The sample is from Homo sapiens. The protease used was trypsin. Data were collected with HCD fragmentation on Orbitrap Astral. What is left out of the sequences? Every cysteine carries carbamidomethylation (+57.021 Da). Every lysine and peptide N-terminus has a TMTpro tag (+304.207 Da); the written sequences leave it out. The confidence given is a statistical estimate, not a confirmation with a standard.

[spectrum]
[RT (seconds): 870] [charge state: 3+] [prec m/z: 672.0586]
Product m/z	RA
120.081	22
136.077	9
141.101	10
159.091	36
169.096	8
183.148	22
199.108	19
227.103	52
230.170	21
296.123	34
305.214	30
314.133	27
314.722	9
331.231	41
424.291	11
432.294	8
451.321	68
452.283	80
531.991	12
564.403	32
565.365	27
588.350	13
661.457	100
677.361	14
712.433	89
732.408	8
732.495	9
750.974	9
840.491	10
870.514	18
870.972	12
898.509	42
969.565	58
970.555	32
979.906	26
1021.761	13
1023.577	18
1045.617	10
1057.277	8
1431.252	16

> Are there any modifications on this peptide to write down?
No, none to report.

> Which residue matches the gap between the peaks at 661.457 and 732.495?
The two peaks differ by 71.038; this matches alanine (A), residue mass 71.037.

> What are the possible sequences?
1. FIFWAPESAPLK (confidence 0.99)

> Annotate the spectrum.
451.321 (y(1)+), 564.403 (y(2)+), 661.457 (y(3)+), 331.231 (y(3)++), 732.495 (y(4)+), 1045.617 (y(7)+), 452.283 (b(1)+), 565.365 (b(2)+), 712.433 (b(3)+), 898.509 (b(4)+), 424.291 (a(1)+), 870.514 (a(4)+), 141.101 (int AP-CO), 169.096 (int AP), 199.108 (int PE-CO), 227.103 (int PE), 296.123 (int PES-H2O), 314.133 (int PES), 120.081 (Imm-F), 159.091 (Imm-W), 305.214 (tag ion)

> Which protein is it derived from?
Cofilin-1 (CFL1, P23528), residues 101 to 112; it is shared, with other genes numbering 1.

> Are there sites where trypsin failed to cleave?
No site was missed.